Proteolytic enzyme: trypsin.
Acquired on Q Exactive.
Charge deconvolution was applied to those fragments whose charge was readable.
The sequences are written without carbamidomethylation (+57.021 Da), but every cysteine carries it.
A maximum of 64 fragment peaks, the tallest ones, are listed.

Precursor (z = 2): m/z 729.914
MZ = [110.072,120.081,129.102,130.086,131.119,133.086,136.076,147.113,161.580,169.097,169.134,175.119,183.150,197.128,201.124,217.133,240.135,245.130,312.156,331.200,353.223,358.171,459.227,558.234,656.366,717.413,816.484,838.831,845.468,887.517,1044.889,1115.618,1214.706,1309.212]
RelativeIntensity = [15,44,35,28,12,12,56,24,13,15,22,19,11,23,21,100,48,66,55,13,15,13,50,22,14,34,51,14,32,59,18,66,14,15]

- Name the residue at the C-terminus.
  Residue: lysine (K).

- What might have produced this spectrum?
  FPVDLAVALSDAIK
P(correct): 0.99

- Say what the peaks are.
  {"217.13": "a2", "1115.62": "y11", "245.13": "b2", "887.52": "y9", "312.16": "int. PVD", "816.48": "y8", "459.23": "b4", "120.08": "imm. F", "129.10": "y1-H2O", "717.41": "y7", "130.09": "y1-NH3", "147.11": "y1", "197.13": "int. PV", "169.13": "int. PV-CO", "201.12": "int. LS", "1214.71": "y12"}